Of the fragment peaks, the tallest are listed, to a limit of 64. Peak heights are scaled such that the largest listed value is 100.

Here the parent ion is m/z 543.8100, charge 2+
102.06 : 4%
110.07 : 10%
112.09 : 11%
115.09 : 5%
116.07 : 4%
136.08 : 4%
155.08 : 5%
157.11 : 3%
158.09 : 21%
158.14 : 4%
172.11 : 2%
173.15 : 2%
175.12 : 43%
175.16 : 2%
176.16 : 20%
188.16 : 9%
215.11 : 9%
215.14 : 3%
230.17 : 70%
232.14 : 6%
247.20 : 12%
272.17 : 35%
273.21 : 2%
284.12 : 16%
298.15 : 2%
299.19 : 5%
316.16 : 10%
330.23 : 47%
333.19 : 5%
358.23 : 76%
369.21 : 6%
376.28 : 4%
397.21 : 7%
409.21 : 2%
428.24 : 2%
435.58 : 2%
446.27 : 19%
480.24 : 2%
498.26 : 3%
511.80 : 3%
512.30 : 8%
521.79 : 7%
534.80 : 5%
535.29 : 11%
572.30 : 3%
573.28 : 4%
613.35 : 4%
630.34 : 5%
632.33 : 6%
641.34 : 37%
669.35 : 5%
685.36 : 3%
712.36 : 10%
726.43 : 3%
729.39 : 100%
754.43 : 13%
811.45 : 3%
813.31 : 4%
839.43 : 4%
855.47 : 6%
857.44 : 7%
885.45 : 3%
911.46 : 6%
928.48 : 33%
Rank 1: [+229.1629]-QPGEITGR 0.99
Molecular formula: C43[13C]4H80N13[15N]O15
Theoretical neutral mass: 1085.6032 Da
Error: +2.1 ppm
Matched intensity: 71%
From protein: EF-hand domain-containing family member C2 (NEMVEDRAFT_v1g193638, A7SUE4)
Position in protein: 293-300
Species: Nematostella vectensis
Precursor neutral mass: 1085.605 Da
Order not shown by the fragments: none
Fragment matches: 102.06: imm(E), 112.09: imm(R-NH3), 155.08: internal PG, 157.11: y(1)-H2O+, 158.09: y(1)-NH3+, 175.12: y(1)+, 215.11: y(2)-NH3+, 215.14: internal IT, 230.17: whole tag, 232.14: y(2)+, 284.12: internal PGE, 316.16: y(3)-NH3+, 330.23: a(1)+, 333.19: y(3)+, 358.23: b(1)+, 397.21: internal PGEI, 446.27: y(4)+, 498.26: internal PGEIT, 512.30: b(3)+, 534.80: parent-H2O++, 535.29: parent-NH3++, 613.35: a(4)+, 632.33: y(6)+, 641.34: b(4)+, 712.36: y(7)-NH3+, 726.43: a(5)+, 729.39: y(7)+, 754.43: b(5)+, 855.47: b(6)+

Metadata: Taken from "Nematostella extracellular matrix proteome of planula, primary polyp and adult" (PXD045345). Species of origin: Nematostella vectensis. Conditions of this sample: material: decellularized mesoglea (extracellular matrix). Proteolysis was carried out with trypsin. Spectra were acquired on Q Exactive.